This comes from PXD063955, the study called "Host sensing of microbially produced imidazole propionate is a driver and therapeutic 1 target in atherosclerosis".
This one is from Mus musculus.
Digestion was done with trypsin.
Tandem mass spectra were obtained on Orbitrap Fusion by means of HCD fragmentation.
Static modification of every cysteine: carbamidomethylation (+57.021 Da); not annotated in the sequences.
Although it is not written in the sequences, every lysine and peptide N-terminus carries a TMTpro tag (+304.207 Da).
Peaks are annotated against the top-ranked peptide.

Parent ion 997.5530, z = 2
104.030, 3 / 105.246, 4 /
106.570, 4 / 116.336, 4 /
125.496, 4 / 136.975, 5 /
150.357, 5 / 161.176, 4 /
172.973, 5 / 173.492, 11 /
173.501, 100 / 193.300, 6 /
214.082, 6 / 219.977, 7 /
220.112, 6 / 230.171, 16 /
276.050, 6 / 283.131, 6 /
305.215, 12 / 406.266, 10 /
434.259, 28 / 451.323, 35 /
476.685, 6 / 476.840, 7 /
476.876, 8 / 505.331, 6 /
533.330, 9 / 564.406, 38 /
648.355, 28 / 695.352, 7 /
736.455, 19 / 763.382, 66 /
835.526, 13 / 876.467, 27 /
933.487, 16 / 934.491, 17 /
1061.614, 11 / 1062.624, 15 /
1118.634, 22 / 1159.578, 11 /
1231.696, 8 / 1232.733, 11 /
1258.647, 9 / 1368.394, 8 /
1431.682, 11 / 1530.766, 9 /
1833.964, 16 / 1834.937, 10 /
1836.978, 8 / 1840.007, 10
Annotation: 451.323 y1; 564.406 y2; 736.455 y4; 835.526 y5; 1061.614 y7; 1118.634 y8; 434.259 b1; 533.330 b2; 648.355 b3; 763.382 b4; 876.467 b5; 933.487 b6; 1159.578 b8; 1258.647 b9; 406.266 a1; 505.331 a2; 305.215 whole tag; 934.491 b6 iso1
Top candidate: EVDDLGPEVGDIK, confident
Mods: only the fixed ones
Calculated mass: 1993.0865 Da
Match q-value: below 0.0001
Species: Mus musculus
Neutral mass: 1993.091 Da
Residues whose order the peaks leave open: P7-E8, G10-D11